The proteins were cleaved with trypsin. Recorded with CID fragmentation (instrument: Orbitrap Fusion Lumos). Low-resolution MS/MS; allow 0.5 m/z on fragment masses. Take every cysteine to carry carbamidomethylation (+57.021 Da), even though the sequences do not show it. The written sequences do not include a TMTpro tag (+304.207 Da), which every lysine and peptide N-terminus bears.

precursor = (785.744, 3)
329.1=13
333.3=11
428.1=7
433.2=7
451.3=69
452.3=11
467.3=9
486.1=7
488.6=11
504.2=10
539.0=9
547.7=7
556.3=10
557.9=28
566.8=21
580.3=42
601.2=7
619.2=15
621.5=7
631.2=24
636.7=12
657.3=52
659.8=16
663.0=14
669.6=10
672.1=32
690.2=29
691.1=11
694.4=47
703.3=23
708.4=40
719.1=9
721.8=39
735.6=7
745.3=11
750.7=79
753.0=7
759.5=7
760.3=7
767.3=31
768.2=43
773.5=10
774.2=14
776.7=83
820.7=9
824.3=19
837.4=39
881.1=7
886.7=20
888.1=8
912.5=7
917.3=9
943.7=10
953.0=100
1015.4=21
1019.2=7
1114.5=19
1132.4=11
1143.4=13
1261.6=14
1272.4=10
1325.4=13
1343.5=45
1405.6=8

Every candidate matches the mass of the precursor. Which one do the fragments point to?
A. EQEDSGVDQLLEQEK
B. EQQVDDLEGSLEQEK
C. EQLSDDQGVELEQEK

B, i.e. EQQVDDLEGSLEQEK. A count of matched b and y ions gives 7 for A, 10 for B and 5 for C.

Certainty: 99%
Peak assignments: y1 (451.3); y2 (580.3); y3 (708.4); y4 (837.4); y7^2 (547.7); b3 (690.2); b7 (1132.4); b7^2 (566.8); b8 (1261.6); b8^2 (631.2); b10 (1405.6); b10^2 (703.3); b14^2 (953.0); y7-H2O^2 (539.0); b7-H2O^2 (557.9); b10-H2O^2 (694.4); b9^2 or y9-H2O^2 (659.8); b12^2 or y12-H2O^2 (824.3); y1 M+1 (452.3); b3 M+1 (691.1)